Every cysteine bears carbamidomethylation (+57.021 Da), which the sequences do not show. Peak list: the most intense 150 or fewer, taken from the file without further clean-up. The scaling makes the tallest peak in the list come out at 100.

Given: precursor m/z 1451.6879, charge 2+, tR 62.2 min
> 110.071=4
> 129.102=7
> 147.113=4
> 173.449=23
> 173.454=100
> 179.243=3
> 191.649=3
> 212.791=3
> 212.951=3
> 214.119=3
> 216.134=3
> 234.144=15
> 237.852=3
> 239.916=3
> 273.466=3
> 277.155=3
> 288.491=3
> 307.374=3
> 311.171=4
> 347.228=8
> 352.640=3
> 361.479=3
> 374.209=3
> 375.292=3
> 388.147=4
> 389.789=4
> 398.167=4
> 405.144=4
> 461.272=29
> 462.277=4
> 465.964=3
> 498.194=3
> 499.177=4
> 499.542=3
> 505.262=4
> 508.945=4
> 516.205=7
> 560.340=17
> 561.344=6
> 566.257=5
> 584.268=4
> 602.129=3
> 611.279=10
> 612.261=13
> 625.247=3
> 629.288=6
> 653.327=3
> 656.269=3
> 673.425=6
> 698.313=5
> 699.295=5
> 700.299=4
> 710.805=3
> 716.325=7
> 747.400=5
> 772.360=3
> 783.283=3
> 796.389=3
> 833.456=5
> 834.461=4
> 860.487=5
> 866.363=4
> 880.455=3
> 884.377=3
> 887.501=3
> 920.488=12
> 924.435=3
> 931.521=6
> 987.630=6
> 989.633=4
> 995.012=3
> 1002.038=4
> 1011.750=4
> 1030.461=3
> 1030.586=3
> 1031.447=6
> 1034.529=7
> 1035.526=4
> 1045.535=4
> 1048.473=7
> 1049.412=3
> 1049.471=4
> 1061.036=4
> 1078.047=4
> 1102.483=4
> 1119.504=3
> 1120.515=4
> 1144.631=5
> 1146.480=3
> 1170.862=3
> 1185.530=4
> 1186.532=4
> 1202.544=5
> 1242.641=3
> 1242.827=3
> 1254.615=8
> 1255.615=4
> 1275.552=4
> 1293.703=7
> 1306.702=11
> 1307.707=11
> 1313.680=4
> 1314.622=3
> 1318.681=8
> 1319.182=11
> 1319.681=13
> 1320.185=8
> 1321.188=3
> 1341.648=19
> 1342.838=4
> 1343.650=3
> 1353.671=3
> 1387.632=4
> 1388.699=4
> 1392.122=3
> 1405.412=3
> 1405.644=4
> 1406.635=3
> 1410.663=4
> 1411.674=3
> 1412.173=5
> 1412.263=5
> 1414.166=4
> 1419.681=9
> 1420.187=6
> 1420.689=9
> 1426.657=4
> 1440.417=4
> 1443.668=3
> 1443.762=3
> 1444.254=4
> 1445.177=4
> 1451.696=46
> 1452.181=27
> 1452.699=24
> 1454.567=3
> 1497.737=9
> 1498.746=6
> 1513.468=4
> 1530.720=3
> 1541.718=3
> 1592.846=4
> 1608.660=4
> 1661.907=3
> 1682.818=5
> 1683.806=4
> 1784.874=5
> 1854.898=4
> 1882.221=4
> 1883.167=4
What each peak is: 129.102: y(1)-H2O+ | 147.113: y(1)+ | 216.134: y(2)-H2O+ | 234.144: y(2)+ | 347.228: y(3)+ | 461.272: y(4)+ | 462.277: y(4)+ iso1 | 498.194: b(6)-H2O+ | 499.177: b(6)-NH3+ | 516.205: b(6)+ | 560.340: y(5)+ | 561.344: y(5)+ iso1 | 611.279: b(7)-H2O+ | 612.261: b(7)-NH3+ | 629.288: b(7)+ | 673.425: y(6)+ | 698.313: b(8)-H2O+ | 699.295: b(8)-NH3+ | 700.299: b(8)-NH3+ iso1 | 716.325: b(8)+ | 833.456: y(7)+ | 834.461: y(7)+ iso1 | 884.377: b(10)-NH3+ | 920.488: y(8)+ | 1030.461: b(11)-H2O+ | 1031.447: b(11)-NH3+ | 1034.529: y(9)+ | 1035.526: y(9)+ iso1 | 1048.473: b(11)+ | 1049.471: b(11)+ iso1 | 1102.483: b(12)-NH3+ | 1119.504: b(12)+ | 1120.515: b(12)+ iso1 | 1202.544: b(13)-H2O+ | 1254.615: y(11)+ | 1255.615: y(11)+ iso1 | 1341.648: y(12)+ | 1387.632: b(15)-H2O+ | 1405.644: b(15)+ | 1414.166: y(28)-H2O++ | 1497.737: y(14)+ | 1498.746: y(14)+ iso1 | 1682.818: y(16)+ | 1854.898: y(18)+
Putative IDs:
  GGADNTLSGQFATGQGVSGYNSCIVNISK - 0.99
Modifications: only the fixed ones
Monoisotopic mass: 2901.3563 Da
Precursor error: +1.7 ppm
Intensity explained: 32%
Backbone bonds with an ion: 18 of 28
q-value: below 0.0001
From protein: Molybdopterin oxidoreductase, chain A (SMUL_0274, A0AA86AIZ4)
Organism: Sulfurospirillum multivorans
Measured neutral mass: 2901.361 Da
Order not fixed by the main ion series: G1-T6, G9-F11, G14-Q15, G16-V17, G19-Y20

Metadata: The study's record names Sulfurospirillum multivorans and Sulfurospirillum cavolei NBRC 109482. Sample details: material: cells; extract: crude extract, short SDS gel cleanup. Proteins were proteolysed with trypsin. The fragmentation method was HCD, and the measurements were made on Orbitrap Fusion.